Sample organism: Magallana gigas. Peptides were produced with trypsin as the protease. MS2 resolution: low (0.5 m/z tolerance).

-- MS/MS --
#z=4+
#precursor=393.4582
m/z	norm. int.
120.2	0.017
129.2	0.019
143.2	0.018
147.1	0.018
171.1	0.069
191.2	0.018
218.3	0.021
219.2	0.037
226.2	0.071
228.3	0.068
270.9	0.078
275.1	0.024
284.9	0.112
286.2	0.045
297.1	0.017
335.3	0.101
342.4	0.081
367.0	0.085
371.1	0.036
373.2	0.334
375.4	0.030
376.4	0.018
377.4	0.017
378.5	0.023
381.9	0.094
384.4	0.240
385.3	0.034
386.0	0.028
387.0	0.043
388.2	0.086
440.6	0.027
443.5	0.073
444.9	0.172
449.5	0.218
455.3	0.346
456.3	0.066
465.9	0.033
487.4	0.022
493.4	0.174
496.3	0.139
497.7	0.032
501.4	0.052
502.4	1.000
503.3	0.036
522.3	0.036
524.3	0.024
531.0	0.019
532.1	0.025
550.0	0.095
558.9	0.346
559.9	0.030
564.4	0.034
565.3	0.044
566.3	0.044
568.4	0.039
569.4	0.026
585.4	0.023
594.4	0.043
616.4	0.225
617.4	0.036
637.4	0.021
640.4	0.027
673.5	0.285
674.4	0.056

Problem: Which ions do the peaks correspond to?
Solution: y2 = 275.1; y7^2 = 444.9; y8^2 = 502.4; y8^3 = 335.3; y9^2 = 558.9; y9^3 = 373.2; y10^2 = 594.4; y12^2 = 673.5; y12^3 = 449.5; b2 = 226.2; b4 = 384.4; b5 = 455.3; b6 = 568.4; b6^2 = 284.9; b7^2 = 342.4; y8-18^2 = 493.4; y9-18^2 = 550.0; b4+i = 385.3; b5+i = 456.3

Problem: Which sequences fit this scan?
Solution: KPSAALDSYFTDKK, probability 0.99

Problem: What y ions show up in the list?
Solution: y2, y7, y8, y9, y10 and y12.

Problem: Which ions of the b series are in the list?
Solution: b2, b4, b5, b6 and b7.

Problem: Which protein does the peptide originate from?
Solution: Calnexin (A0A8W8L8I4), residues 264 to 277 (not unique: other genes encoding it, 8).

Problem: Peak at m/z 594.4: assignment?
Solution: m/z 594.4 represents y10^2, namely the last 10 residues (ALDSYFTDKK), charge 2+.